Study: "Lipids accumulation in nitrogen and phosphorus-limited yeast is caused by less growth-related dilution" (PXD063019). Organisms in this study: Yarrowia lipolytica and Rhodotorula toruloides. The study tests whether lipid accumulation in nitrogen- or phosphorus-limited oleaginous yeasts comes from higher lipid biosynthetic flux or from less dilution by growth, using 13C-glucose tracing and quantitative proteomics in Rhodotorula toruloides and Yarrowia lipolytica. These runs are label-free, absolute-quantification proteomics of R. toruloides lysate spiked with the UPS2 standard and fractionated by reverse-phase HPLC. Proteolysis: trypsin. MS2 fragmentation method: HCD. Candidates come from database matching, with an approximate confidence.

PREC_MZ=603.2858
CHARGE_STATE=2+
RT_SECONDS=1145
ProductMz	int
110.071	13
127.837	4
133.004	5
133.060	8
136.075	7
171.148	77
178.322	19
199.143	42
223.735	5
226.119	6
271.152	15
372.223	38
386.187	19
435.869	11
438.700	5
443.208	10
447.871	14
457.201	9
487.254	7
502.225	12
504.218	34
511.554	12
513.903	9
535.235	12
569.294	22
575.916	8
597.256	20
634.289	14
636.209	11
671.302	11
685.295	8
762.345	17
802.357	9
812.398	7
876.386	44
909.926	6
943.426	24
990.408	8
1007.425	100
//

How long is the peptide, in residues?
10 residues long.

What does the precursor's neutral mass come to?
The expression (m/z − 1.00728) × 2 evaluates to 1204.557 Da.

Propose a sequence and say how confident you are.
VVMNQM[Oxidation]DPQK - confident, 99%

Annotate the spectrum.
a2 171.148
b2 199.143
PQ internal 226.119
y3 372.223
y7²⁺ 438.700
y4 487.254
y8²⁺ 504.218
y5 634.289
y6 762.345
y7 876.386
y8-CH4SO 943.426
y8-NH3 990.408
y8 1007.425